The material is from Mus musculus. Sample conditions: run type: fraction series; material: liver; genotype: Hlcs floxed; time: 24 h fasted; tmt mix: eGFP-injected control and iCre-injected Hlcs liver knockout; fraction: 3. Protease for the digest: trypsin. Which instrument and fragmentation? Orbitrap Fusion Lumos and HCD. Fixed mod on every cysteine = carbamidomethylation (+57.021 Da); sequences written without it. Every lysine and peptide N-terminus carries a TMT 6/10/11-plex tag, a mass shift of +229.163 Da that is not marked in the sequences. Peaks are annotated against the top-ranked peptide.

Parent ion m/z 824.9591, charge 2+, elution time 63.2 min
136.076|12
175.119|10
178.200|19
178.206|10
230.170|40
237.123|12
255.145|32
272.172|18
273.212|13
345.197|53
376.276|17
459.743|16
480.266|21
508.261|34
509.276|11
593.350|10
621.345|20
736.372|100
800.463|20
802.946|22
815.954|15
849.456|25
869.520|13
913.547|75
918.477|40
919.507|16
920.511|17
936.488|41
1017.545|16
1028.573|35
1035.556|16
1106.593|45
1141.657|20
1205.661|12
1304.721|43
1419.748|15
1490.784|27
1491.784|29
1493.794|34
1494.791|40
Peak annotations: {"175.12": "y1 +R", "272.17": "y2 +P", "800.46": "y8", "913.55": "y9 +I", "1028.57": "y10 +D", "1141.66": "y11 +I", "1304.72": "y12 +Y", "345.20": "b1 +D", "508.26": "b2 +Y", "621.35": "b3 +I", "736.37": "b4 +D", "849.46": "b5 +I", "936.49": "b6 +S", "1035.56": "b7 +V", "1106.59": "b8 +A", "1205.66": "b9 +V", "255.15": "y2-NH3", "918.48": "b6-H2O", "1017.55": "b7-H2O", "480.27": "a2", "593.35": "a3", "815.95": "precursor-H2O 2+", "136.08": "Imm-Y", "230.17": "whole tag"}
Peptide candidates:
1. DYIDISVAVATPR, near certain
Modifications: only the fixed ones | Calculated monoisotopic mass: 1647.9035 Da | Intensity explained: 71% | Protein match: Dihydrolipoyllysine-residue succinyltransferase component of 2-oxoglutarate dehydrogenase complex, mitochondrial (Dlst, Q9D2G2) | Taxon: Mus musculus | Residues the ladder does not order: A10-T11